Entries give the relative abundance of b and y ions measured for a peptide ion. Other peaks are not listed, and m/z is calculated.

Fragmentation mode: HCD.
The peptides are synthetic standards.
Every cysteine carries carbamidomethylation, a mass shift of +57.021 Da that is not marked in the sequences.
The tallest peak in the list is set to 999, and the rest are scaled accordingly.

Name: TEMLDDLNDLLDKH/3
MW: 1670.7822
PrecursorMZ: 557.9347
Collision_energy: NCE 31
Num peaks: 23
156.077 844 y1
231.098 999 b2
284.172 155 y2
313.187 51 y5^2+
362.138 144 b3
399.199 165 y3
427.722 62 y7^2+
484.264 113 y8^2+
512.283 227 y4
541.777 196 y9^2+
599.291 474 y10^2+
625.367 144 y5
655.833 566 y11^2+
705.276 41 b6
721.353 824 y12^2+
740.394 144 y6
785.875 72 y13^2+
818.360 31 b7
854.437 237 y7
967.521 93 y8
1082.548 93 y9
1197.575 216 y10
1310.659 31 y11

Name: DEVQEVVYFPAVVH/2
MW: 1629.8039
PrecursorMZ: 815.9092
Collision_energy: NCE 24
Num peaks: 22
156.077 290 y1
245.077 400 b2
255.145 150 y2
344.145 320 b3
354.214 70 y3
425.251 30 y4
472.204 190 b4
522.303 729 y5
601.246 539 b5
644.340 160 y11^2+
669.372 649 y6
700.315 549 b6
758.396 70 y13^2+
799.383 300 b7
832.435 969 y7
931.504 999 y8
962.447 190 b8
1030.572 460 y9
1109.515 70 b9
1159.615 370 y10
1287.673 100 y11
1475.742 40 b13

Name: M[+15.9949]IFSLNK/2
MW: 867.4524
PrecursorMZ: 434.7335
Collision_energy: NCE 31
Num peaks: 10
147.113 310 y1
261.127 230 b2
261.156 719 y2
304.674 30 y5^2+
374.240 250 y3
408.195 120 b3
461.272 609 y4
495.227 30 b4
608.340 999 y5
721.424 150 y6

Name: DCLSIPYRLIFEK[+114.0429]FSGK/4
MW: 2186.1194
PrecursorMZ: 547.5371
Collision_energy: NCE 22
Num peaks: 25
147.113 20 y1
204.134 50 y2
276.065 539 b2
291.166 70 y3
340.690 40 y5^2+
389.149 110 b3
405.211 20 y6^2+
438.235 160 y4
476.181 90 b4
478.745 40 y7^2+
503.245 30 b8^2+
533.628 559 y12^3+
559.787 50 b9^2+
571.323 150 y13^3+
583.971 40 b13^3+
600.333 210 y14^3+
616.329 30 b10^2+
638.028 619 y15^3+
680.373 100 y5
751.412 50 y11^2+
754.384 30 b12^2+
799.938 999 y12^2+
809.415 30 y6
856.480 100 y13^2+
899.996 70 y14^2+

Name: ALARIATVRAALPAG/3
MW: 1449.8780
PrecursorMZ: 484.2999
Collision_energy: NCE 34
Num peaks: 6
244.129 70 y3
476.806 20 b9^2+
512.325 30 b10^2+
547.843 250 b11^2+
604.385 999 b12^2+
688.430 30 b14^2+